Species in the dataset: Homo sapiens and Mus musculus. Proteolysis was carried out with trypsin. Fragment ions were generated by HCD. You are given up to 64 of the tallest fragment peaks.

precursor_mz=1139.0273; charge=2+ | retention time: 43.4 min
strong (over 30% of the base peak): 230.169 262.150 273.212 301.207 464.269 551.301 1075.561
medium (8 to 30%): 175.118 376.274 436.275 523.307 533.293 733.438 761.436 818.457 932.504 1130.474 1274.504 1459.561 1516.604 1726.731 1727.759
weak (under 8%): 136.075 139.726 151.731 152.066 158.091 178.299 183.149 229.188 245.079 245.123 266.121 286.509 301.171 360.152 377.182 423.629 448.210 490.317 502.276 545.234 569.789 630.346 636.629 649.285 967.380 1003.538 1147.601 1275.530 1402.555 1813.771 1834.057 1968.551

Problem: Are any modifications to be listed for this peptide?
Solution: Yes. To be listed: a TMT 6/10/11-plex tag on the N-terminus and carbamidomethylation on C13.

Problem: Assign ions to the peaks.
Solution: y2 = 262.150, cleaved tag = 230.169, b1 = 301.207, b2 = 464.269, b3 = 551.301, a1 = 273.212, a3 = 523.307, a2 = 436.275, y18 = 1726.731, y16 = 1516.604, b6 = 818.457, y1 = 175.118, b5 = 761.436, a5 = 733.438, b8 = 932.504, y12 = 1274.504, b3-H2O = 533.293, b11 = 1147.601, b9 = 1003.538, y14 = 1402.555, y9 = 967.380, y2-NH3 = 245.123, y19 = 1813.771, y6 = 649.285, y5-NH3 = 545.234, Imm-Y = 136.075, b4-H2O = 630.346, y1-NH3 = 158.091, y4 = 448.210, y3-NH3 = 360.152

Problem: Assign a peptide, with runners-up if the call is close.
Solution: (tmt)-AYSPLGGGAGSYC(cam)ASSNADSR (prob. 99%)